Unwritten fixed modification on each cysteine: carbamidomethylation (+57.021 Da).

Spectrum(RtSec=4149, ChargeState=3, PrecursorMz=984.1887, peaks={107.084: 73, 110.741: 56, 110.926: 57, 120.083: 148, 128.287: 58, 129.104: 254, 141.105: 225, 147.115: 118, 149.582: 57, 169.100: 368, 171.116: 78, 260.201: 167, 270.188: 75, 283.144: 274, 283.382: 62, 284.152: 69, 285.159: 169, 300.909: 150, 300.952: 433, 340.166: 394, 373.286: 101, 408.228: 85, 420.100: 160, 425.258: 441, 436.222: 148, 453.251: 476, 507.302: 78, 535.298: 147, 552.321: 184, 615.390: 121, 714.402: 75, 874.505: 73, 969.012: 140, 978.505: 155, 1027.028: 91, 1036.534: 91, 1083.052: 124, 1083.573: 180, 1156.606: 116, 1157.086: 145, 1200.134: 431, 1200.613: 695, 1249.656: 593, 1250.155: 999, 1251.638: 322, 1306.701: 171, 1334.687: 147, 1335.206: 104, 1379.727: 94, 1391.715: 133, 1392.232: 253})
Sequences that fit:
1. PANGIVSFIDSVEELKNTYEENQLLK: almost certain, 99%
Modifications: none; Calculated mass: 2949.4971 Da; Matched intensity: 71%; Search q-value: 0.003; Organism: Carnobacterium divergens; Measured neutral mass: 2949.544 Da; Order not fixed by the main ion series: P1-A2, I9-D10, S11-L15, N17-T18, Y19-E21, N22-Q23
Fragment assignments:
147.115: y1
260.201: y2
373.286: y3
615.390: y5
1036.534: y8
1251.638: y10
1379.727: y11
969.012: y16 2+
1083.052: y18 2+
1156.606: y19 2+
1200.134: y20 2+
1249.656: y21 2+
1334.687: y23 2+
1391.715: y24 2+
169.100: b2
283.144: b3
340.166: b4
453.251: b5
552.321: b6
129.104: y1-H2O
436.222: b5-NH3
535.298: b6-NH3
1083.573: b11-H2O
141.105: a2
425.258: a5
978.505: precursor-NH3 3+
171.116: int GI
285.159: int NGI
120.083: Imm-F
1250.155: y21 2+ 13C

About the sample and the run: Recorded for this sample: material: bacterial cells; medium: meat simulation medium; time: exponential growth phase. Cleaved with trypsin. The instrument was Q Exactive HF-X, and the fragmentation method was HCD.